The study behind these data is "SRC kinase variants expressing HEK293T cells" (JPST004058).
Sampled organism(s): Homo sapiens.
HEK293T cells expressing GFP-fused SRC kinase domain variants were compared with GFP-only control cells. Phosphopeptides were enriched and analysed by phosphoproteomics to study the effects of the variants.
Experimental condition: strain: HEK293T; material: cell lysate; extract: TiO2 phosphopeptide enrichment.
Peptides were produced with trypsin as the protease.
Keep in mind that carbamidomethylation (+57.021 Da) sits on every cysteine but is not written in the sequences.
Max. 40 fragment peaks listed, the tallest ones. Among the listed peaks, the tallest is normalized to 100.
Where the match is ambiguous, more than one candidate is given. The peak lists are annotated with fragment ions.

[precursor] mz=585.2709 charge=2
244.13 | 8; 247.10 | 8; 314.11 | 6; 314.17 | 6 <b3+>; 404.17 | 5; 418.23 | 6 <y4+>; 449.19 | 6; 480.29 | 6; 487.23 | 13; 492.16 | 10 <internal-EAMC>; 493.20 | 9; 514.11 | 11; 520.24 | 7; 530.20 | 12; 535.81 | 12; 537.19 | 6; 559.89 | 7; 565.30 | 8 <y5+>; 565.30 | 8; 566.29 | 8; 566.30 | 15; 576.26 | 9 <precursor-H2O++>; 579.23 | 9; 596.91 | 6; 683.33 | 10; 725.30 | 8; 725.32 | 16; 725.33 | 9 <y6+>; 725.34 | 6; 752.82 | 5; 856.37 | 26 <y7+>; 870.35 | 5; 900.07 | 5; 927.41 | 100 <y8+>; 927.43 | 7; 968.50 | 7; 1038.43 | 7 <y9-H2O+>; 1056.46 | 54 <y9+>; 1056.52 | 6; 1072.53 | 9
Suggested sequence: LEAMCFDGVK
How sure: 99%
Molecular formula: C50H80N12O16S2
Calculated monoisotopic mass: 1168.5257 Da
Precursor error: +1.4 ppm
Share of listed intensity explained: 49%
Cleavages seen: 6 of 9
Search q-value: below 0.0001
Measured neutral mass: 1168.527 Da
Residues whose order the peaks leave open: D7-K10